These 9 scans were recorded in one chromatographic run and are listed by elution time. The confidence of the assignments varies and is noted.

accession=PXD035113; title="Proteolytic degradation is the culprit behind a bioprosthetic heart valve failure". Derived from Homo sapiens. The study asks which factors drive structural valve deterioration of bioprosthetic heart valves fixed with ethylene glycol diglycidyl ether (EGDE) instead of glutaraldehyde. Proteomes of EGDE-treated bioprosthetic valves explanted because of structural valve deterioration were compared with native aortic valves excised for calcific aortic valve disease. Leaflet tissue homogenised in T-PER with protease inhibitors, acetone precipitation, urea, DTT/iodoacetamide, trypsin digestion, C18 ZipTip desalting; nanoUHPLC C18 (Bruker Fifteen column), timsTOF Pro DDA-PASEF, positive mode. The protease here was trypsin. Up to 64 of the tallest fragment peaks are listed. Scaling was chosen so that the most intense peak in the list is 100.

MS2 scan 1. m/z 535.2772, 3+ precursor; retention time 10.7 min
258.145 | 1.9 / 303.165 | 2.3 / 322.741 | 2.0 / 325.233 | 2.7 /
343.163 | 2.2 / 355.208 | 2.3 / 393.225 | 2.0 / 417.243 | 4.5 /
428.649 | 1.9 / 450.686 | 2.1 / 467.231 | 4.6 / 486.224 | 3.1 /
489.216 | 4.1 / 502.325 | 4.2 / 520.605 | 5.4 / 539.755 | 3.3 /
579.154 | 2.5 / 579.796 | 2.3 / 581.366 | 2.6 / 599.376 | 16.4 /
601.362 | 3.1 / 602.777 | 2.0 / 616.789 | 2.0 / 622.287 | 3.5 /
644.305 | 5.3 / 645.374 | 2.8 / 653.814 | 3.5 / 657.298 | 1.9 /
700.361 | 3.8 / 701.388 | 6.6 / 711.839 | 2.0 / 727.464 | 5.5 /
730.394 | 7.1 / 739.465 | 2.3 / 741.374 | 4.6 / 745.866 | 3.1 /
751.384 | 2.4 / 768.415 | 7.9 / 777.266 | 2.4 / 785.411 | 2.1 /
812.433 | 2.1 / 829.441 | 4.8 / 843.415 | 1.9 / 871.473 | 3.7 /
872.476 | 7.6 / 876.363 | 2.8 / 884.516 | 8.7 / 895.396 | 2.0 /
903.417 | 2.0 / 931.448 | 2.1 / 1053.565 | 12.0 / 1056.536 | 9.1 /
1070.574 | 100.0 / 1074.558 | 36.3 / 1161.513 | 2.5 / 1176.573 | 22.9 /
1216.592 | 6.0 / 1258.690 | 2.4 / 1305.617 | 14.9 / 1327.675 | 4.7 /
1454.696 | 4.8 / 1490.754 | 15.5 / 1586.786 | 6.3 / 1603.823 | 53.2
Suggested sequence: LK(cam)EC(cam)C(cam)EKPLLEK, 0.55; (cam)-LKEC(cam)C(cam)EKPLLEK, 0.15
Peaks accounted for (top candidate): {"y4": 502.325, "y5": 599.376, "y6": 727.464, "y9": 1176.573, "y10": 1305.617, "y11": 1490.754, "y11^2": 745.866, "y2-18": 258.145, "y5-18": 581.366, "y9-18^2": 579.796, "y10-18^2": 644.305, "parent": 1603.823}

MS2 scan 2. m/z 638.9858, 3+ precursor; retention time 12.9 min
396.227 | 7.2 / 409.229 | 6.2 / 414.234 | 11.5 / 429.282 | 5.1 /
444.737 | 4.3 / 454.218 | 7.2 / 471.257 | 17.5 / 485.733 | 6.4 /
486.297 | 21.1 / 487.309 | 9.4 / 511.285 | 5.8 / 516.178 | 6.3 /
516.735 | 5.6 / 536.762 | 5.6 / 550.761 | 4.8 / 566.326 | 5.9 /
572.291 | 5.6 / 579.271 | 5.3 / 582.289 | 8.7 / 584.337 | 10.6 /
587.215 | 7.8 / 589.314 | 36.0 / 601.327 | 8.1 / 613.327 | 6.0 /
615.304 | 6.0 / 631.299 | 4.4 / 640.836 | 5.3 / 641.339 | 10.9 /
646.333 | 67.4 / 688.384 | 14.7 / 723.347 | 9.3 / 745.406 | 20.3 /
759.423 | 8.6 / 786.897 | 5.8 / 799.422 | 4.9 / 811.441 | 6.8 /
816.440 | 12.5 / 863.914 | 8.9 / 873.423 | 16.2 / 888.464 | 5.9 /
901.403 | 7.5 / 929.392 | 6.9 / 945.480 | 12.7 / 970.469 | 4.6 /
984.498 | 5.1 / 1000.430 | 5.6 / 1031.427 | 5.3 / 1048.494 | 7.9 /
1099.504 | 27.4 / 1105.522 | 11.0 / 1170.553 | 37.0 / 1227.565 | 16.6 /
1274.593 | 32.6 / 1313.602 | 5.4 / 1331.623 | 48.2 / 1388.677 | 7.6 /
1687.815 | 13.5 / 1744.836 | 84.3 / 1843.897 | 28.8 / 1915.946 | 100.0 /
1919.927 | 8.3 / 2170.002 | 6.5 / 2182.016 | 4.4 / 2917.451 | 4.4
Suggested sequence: AVGDKLPEC(cam)EAVC(cam)GK(cam)PK, 0.65; AVGDKLPEC(cam)EAVC(cam)GKPK(cam), 0.05
Peaks accounted for (top candidate): {"y3": 429.282, "y4": 486.297, "y5": 646.333, "y6": 745.406, "y7": 816.440, "y8": 945.480, "y9": 1105.522, "y11": 1331.623, "y13^2": 786.897, "y14": 1687.815, "y15": 1744.836, "y16": 1843.897, "y16^3": 615.304, "b5": 471.257, "b6": 584.337, "b9": 970.469, "b9^2": 485.733, "b10": 1099.504, "b11": 1170.553, "y7-17": 799.422, "y11-18": 1313.602, "y15-18^2": 863.914, "b6-18": 566.326, "internal GDKL": 414.234, "internal PEC(cam)E": 516.178, "internal PEC(cam)EA": 587.215}

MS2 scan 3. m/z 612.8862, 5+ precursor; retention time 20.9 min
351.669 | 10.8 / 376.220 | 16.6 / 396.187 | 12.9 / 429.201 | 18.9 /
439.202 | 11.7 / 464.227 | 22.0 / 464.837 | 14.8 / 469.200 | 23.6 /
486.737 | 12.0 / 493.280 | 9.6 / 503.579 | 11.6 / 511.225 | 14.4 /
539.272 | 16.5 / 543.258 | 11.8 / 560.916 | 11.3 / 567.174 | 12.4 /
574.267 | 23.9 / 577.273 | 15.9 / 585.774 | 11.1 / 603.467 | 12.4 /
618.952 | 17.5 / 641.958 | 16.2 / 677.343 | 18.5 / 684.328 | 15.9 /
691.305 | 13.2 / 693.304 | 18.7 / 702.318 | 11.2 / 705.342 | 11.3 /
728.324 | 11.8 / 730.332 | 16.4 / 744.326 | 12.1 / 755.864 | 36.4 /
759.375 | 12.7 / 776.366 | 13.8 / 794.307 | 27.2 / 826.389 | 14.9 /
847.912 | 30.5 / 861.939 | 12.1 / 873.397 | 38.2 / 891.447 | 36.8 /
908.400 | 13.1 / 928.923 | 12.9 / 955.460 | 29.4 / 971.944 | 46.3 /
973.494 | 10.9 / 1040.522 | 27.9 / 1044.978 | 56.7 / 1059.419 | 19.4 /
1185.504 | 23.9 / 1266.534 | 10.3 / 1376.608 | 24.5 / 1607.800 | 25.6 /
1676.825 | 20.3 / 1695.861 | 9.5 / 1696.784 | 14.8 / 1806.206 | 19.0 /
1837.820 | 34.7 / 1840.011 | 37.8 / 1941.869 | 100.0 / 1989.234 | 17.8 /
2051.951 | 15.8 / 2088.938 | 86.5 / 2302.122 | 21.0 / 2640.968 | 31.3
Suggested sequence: SRW(ox)QQGNVFSC(cam)SVMHEALHNHYTQK, 0.70
Peaks accounted for: {"y3": 376.220, "y4": 539.272, "y7^2": 464.227, "y8": 1040.522, "y12^3": 503.579, "y13": 1607.800, "y14^2": 847.912, "y15^3": 618.952, "y16": 1941.869, "y17": 2088.938, "y17^2": 1044.978, "b4": 574.267, "b5": 702.318, "b5^2": 351.669, "b7": 873.397, "b8^2": 486.737, "y14-18": 1676.825, "y15-17": 1837.820, "b5-18": 684.328}

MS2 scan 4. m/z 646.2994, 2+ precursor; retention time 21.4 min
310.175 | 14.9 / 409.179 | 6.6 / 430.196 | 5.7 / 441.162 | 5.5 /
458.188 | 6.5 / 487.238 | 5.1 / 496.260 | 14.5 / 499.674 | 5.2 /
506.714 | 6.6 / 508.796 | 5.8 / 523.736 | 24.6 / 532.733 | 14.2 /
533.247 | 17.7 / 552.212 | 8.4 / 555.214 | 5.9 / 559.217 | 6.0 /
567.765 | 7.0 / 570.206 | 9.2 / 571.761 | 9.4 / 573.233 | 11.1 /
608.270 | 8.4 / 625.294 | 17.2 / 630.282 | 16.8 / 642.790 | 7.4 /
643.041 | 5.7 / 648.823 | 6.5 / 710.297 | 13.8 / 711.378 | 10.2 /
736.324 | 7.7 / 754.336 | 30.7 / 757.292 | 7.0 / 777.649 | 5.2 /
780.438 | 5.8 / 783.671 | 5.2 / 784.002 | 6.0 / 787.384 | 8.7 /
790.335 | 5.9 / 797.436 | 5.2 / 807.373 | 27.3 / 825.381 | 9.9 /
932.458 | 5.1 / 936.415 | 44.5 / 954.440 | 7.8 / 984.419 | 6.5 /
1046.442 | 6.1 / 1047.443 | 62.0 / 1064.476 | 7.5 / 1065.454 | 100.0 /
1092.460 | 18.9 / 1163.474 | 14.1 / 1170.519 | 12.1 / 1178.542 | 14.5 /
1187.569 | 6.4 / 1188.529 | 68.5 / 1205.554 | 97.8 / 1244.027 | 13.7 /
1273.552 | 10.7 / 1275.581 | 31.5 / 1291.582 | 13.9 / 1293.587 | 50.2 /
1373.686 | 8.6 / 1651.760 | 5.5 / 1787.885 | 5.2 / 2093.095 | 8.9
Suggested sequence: unassigned

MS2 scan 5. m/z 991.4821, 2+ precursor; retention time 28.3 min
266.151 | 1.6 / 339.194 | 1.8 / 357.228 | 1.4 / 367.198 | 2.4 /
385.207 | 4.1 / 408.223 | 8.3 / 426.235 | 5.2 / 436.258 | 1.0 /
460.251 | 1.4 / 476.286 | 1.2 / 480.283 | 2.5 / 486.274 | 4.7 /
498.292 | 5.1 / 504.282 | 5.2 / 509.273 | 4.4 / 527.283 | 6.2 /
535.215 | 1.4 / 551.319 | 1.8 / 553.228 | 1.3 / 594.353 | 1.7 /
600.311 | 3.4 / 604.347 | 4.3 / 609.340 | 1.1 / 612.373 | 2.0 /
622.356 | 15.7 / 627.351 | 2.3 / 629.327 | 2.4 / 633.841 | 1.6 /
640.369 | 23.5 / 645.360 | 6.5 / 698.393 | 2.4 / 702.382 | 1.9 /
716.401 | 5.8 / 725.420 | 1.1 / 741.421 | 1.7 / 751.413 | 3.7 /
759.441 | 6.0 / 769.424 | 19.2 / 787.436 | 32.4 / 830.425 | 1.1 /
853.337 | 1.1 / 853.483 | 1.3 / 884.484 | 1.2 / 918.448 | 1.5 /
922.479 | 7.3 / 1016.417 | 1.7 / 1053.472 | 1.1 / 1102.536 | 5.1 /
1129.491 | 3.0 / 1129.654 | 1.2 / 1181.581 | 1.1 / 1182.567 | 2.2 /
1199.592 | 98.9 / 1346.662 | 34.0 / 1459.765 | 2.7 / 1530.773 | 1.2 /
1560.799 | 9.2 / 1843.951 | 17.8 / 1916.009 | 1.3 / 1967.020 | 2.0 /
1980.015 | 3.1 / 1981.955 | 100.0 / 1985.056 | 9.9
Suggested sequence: (pyro)-EPQDTYHYLPFSLPHR, 0.40
Peaks accounted for: {"y5": 609.340, "y7": 853.483, "y10^2": 633.841, "y12": 1530.773, "b5": 553.228, "b7": 853.337, "b8": 1016.417, "b9": 1129.491, "b5-18": 535.215, "parent": 1981.955}

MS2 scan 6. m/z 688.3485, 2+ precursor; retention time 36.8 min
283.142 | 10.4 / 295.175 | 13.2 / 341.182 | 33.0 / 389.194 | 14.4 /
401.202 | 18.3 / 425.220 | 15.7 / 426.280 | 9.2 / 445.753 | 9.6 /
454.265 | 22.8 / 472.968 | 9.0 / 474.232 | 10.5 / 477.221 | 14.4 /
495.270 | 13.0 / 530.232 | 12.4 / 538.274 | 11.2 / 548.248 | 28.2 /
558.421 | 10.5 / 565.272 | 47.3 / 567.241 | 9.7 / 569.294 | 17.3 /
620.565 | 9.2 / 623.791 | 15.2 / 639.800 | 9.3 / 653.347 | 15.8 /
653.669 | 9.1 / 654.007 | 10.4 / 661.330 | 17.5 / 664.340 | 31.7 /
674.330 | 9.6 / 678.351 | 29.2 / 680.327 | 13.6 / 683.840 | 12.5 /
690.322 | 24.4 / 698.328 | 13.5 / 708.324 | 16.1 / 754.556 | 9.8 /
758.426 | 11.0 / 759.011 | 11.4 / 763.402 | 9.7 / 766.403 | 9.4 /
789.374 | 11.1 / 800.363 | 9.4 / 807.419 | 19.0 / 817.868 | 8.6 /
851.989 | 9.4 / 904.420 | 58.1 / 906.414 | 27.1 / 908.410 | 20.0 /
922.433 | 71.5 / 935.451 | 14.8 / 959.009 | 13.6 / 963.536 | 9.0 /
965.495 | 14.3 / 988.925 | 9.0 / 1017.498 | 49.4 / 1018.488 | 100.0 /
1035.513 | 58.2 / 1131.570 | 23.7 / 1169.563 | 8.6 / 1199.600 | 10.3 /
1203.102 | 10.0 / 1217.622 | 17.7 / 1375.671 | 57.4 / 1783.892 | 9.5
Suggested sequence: ASS(-h2o)IIDELFQDR, 0.70; ASSIID(-h2o)ELFQDR, 0.10
Peaks accounted for (top candidate): {"y4": 565.272, "y5": 678.351, "y7": 922.433, "y8": 1035.513, "y10": 1217.622, "b4": 341.182, "b5": 454.265, "b6": 569.294, "b7": 698.328, "y4-17": 548.248, "y5-17": 661.330, "y7-18": 904.420, "y8-18": 1017.498, "y8-17": 1018.488, "y9-17": 1131.570, "y10-18": 1199.600, "b7-18": 680.327}

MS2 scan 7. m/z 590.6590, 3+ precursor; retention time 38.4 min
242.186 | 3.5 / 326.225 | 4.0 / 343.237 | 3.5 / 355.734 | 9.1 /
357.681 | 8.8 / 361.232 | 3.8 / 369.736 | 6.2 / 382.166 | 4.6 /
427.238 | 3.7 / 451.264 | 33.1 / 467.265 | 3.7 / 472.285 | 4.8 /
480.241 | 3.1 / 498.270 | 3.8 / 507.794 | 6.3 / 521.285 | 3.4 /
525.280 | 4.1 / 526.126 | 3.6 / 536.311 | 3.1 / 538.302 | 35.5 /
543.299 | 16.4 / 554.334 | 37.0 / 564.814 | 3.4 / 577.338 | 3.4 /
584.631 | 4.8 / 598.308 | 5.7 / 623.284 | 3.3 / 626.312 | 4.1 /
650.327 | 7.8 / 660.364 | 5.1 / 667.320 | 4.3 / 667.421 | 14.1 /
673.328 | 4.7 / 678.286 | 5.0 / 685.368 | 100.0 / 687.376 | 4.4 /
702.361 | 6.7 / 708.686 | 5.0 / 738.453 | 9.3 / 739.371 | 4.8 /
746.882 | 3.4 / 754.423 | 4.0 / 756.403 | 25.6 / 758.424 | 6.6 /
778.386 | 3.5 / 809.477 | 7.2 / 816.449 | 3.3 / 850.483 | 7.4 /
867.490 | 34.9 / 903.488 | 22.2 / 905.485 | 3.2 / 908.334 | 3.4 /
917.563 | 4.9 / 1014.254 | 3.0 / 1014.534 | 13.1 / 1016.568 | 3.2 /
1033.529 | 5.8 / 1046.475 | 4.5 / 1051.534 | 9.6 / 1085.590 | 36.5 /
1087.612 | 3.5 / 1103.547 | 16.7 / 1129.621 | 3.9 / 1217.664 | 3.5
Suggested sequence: KITPNLAEFAFSLYR, 0.99
From protein: Alpha-1-antitrypsin (SERPINA1, P01009); Order taken from the database: K1-I2, P4-N5, L13-R15
Peaks accounted for: {"y3": 451.264, "y4": 538.302, "y5": 685.368, "y6": 756.403, "y7": 903.488, "y9": 1103.547, "b2": 242.186, "b3": 343.237, "b5": 554.334, "b6": 667.421, "b7": 738.453, "b7^2": 369.736, "b8": 867.490, "b9^2": 507.794, "b10": 1085.590, "b10^2": 543.299, "b12^2": 660.364, "y6-17": 739.371, "b5-18": 536.311, "b8-17": 850.483}

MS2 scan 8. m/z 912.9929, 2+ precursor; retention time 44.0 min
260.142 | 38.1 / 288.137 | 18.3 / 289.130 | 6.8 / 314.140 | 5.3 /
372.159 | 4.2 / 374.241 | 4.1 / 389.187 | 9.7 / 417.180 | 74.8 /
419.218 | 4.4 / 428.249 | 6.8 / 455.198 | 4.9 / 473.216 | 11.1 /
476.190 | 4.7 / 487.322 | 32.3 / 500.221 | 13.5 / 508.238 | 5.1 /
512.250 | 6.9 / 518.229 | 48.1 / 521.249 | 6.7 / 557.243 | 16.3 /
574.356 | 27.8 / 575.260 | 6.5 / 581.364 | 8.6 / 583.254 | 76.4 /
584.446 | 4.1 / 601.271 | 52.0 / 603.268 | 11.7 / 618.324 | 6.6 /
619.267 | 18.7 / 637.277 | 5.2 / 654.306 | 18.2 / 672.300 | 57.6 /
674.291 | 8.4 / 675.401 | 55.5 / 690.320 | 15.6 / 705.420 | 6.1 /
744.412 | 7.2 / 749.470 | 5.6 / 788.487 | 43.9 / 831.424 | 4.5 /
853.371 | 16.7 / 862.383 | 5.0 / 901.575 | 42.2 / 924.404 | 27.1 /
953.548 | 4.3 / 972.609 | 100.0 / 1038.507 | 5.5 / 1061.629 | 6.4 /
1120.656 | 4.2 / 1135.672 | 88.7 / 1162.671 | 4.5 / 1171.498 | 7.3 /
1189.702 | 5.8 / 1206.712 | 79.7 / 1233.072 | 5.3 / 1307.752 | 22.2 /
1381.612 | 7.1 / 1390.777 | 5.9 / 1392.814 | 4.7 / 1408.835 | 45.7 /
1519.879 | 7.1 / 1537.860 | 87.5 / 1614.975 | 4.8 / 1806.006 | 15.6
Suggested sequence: (cam)-MVETTAYALLTSLNLK, 0.70
Peaks accounted for: {"y3": 374.241, "y4": 487.322, "y5": 574.356, "y6": 675.401, "y7": 788.487, "y8": 901.575, "y9": 972.609, "y10": 1135.672, "y11": 1206.712, "y12": 1307.752, "y14": 1537.860, "b2": 288.137, "b3": 417.180, "b4": 518.229, "b5": 619.267, "b6": 690.320, "b7": 853.371, "b8": 924.404, "y11-17": 1189.702, "y13-18": 1390.777, "b4-18": 500.221, "b5-18": 601.271, "b6-18": 672.300, "a2": 260.142, "a3": 389.187, "internal SLNL": 428.249}

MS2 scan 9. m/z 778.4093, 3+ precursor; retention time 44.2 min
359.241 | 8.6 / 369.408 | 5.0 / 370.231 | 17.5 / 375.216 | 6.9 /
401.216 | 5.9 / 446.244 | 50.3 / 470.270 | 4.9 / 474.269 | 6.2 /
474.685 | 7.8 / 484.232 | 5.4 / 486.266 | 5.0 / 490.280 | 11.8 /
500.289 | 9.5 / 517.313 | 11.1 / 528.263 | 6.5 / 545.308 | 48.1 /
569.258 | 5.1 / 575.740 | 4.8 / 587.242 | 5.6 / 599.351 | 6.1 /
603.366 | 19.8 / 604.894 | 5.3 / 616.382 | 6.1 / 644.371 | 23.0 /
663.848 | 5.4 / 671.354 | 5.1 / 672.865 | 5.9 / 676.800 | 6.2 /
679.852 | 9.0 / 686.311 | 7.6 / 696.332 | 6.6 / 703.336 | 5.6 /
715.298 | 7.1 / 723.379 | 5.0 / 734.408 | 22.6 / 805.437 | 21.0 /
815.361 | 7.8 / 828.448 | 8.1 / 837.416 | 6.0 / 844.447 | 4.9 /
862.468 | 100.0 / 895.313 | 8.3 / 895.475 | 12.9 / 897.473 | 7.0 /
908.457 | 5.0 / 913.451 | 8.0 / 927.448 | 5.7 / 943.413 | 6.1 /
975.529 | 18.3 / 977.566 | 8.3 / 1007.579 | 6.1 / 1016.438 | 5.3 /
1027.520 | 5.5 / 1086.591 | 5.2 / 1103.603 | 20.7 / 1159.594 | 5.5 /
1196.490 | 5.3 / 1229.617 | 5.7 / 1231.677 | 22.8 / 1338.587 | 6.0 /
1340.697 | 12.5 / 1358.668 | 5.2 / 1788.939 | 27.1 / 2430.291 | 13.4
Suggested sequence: GFVAAVVN(deam)GSAQGAQIGAMLMAIR, 0.90; GFVAAVVNGSAQ(deam)GAQIGAMLMAIR, 0.10
From protein: Thymidine phosphorylase (TYMP, P19971); Order taken from the database: G1-A5, N8-Q12, A22-R24
Peaks accounted for (top candidate): {"y3": 359.241, "y4": 490.280, "y5": 603.366, "y6": 734.408, "y7": 805.437, "y8": 862.468, "y9": 975.529, "y10": 1103.603, "y12": 1231.677, "y18": 1788.939, "b5": 446.244, "b6": 545.308, "b7": 644.371, "b13": 1159.594, "b15": 1358.668, "y10-17": 1086.591, "a6": 517.313, "a7": 616.382}